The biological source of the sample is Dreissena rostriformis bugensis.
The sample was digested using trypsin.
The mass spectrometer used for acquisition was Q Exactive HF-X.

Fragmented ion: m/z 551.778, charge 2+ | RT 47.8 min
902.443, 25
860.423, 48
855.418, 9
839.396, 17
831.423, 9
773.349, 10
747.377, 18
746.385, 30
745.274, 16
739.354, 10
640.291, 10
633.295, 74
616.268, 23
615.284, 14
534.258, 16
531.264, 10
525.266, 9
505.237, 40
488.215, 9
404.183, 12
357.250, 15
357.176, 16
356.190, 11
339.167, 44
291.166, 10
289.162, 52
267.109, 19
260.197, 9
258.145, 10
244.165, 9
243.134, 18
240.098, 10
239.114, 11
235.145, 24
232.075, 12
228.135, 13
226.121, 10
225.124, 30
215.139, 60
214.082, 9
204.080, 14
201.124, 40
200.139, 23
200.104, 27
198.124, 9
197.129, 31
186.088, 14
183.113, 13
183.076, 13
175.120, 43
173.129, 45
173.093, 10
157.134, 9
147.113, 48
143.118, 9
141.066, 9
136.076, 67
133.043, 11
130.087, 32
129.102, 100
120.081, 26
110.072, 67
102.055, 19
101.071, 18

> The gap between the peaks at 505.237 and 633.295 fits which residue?
The residue matching the gap of 128.058 is glutamine (Q), residue mass 128.059.

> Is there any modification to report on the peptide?
Negative.

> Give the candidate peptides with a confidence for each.
ELNIQTDNR, very strong

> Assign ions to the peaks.
101.071 -> imm. Q | 102.055 -> a1 | 175.120 -> y1 | 215.139 -> a2 | 225.124 -> b2-H2O | 243.134 -> b2 | 289.162 -> y2 | 339.167 -> b3-H2O | 357.176 -> b3 | 488.215 -> y4-NH3 | 505.237 -> y4 | 615.284 -> y5-H2O | 616.268 -> y5-NH3 | 633.295 -> y5 | 746.385 -> y6 | 860.423 -> y7

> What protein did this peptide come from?
Dihydrolipoyl dehydrogenase (DPMN_117738, A0A9D4GJK4, Dreissena polymorpha), residues 323 to 331.

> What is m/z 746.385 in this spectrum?
Identity of m/z 746.385: y6 - the last 6 residues (IQTDNR), charge 1+.

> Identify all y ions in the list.
y1, y2, y4, y5, y6 and y7.

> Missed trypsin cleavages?
There are none.